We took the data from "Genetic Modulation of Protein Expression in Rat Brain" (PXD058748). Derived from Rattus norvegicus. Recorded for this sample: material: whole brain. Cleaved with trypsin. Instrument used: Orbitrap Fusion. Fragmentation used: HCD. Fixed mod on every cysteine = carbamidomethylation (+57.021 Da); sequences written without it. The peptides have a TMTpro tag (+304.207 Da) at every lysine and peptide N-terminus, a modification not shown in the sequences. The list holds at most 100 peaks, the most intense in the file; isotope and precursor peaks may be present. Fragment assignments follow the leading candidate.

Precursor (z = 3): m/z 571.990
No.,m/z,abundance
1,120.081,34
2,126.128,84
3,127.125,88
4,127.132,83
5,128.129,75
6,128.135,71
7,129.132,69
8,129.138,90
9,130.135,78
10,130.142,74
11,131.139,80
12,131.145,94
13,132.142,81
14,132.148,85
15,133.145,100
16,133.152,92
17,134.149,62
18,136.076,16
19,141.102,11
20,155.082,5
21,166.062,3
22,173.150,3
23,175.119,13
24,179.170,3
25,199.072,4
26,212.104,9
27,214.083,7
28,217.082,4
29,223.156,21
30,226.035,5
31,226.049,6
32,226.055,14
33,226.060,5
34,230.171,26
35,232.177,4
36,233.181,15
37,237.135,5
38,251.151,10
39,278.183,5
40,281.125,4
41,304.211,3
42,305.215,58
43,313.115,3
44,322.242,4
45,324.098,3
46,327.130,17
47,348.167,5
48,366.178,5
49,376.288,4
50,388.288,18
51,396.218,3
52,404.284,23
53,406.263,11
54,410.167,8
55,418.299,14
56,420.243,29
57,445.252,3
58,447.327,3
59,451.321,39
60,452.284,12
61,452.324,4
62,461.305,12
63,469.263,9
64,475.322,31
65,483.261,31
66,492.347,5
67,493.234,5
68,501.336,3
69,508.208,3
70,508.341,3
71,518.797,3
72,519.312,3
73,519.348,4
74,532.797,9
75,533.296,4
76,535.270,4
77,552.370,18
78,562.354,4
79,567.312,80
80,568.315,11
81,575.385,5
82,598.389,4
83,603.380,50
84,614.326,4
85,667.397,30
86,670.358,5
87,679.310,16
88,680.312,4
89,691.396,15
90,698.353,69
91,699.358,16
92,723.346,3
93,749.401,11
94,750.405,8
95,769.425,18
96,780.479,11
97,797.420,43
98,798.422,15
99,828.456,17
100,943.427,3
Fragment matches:
ion	m/z
y1 +K	451.321
y2 +T	552.370
y3 +D	667.397
y4 +I	780.479
b1 +F	452.284
b2 +D	567.312
b3 +M	698.353
b4 +V	797.420
a3	670.358
a4	769.425
internal HID	366.178
immonium F	120.081
tag ion	305.215
reporter	126.128
reporter	127.125
reporter	127.132
reporter	128.129
reporter	128.135
reporter	129.132
reporter	129.138
reporter	130.135
reporter	130.142
reporter	131.139
reporter	131.145
reporter	132.142
reporter	132.148
reporter	133.145
reporter	133.152
reporter	134.149
y1 iso1	452.324
b2 iso1	568.315
b3 iso1	699.358
b4 iso1	798.422
Matches: {"FDMVHIDTK": 0.99}
Mods: only the fixed ones
Molecular formula: C65[13C]14H126N14[15N]4O21S
Share of listed intensity explained: 74%
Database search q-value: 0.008
Order not fixed by the main ion series: none